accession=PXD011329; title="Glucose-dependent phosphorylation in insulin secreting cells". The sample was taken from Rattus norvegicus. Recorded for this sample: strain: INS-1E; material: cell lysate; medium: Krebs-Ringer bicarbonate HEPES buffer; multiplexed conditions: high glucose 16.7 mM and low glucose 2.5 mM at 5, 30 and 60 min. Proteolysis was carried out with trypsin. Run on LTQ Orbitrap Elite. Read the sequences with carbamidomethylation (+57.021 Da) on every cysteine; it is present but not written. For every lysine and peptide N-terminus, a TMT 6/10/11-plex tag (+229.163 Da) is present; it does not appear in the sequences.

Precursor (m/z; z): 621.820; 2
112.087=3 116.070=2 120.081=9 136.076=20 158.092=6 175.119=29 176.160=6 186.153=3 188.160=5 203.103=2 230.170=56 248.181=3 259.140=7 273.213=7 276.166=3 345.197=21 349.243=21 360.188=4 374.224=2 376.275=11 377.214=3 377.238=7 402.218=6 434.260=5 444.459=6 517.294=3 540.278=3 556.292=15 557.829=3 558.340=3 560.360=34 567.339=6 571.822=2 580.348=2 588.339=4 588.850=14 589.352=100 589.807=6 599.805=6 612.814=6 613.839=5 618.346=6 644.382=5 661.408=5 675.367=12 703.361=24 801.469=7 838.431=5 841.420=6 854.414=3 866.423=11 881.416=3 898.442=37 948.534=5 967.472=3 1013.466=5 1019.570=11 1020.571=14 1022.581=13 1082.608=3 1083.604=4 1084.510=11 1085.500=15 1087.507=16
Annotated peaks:
230.170 → tag ion
898.442 → y(8)
175.119 → y(1)
703.361 → b(5)
345.197 → b(1)
136.076 → immonium Y
556.292 → b(4)
675.367 → a(5)
866.423 → b(6)
120.081 → immonium F
259.140 → y(2)-NH3
158.092 → y(1)-NH3
402.218 → b(2)
841.420 → y(7)
612.814 → p-H2O(2+)
838.431 → a(6)
360.188 → y(3)-NH3
967.472 → b(7)
276.166 → y(2)
881.416 → y(8)-NH3
112.087 → immonium R-NH3
540.278 → y(4)
377.214 → y(3)
374.224 → a(2)
First choice: DGPGFYTTR, 99%
PTMs: only the fixed ones; Calculated mass: 1241.6243 Da; Backbone bonds with an ion: 7 of 8; Protein match: Trifunctional enzyme subunit alpha, mitochondrial (Hadha, Q64428); Location: 541-549; Precursor neutral mass: 1241.625 Da; Order not fixed by the main ion series: P3-G4